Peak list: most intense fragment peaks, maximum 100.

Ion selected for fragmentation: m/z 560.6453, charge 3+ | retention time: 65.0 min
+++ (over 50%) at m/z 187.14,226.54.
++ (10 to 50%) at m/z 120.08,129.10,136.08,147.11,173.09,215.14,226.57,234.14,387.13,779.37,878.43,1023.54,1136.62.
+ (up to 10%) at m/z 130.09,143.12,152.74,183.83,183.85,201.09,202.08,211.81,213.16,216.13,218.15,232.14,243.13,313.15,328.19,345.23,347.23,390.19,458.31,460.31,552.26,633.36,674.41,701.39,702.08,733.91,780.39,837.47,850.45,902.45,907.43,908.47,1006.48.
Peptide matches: {"TLNSKLDAYDVLLSK": "99%"}
Formula: C75H126N18O25 | Calculated monoisotopic mass: 1678.9142 Da | Cleavages seen: 9 of 14 | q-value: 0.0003 | Neutral mass: 1678.914 Da | Order not shown by the fragments: T1-L2, N3-K5, D7-A8, D10-V11
Assignments:
187.14	a2
129.10	y1-H2O
136.08	imm Y
234.14	y2
215.14	b2
1136.62	y10
147.11	y1
1023.54	y9
674.41	y6
460.31	y4
837.47	y7
347.23	y3
328.19	internal DVL
216.13	y2-H2O
130.09	y1-NH3
202.08	internal NS
213.16	internal VL

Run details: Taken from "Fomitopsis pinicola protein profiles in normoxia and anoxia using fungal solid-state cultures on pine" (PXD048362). The sample under study is from Fomitopsis pinicola. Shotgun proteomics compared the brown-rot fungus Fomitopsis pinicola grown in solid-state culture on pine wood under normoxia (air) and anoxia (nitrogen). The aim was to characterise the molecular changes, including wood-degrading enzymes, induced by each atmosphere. enzyme=trypsin. Instrument for these spectra: Orbitrap Exploris 480.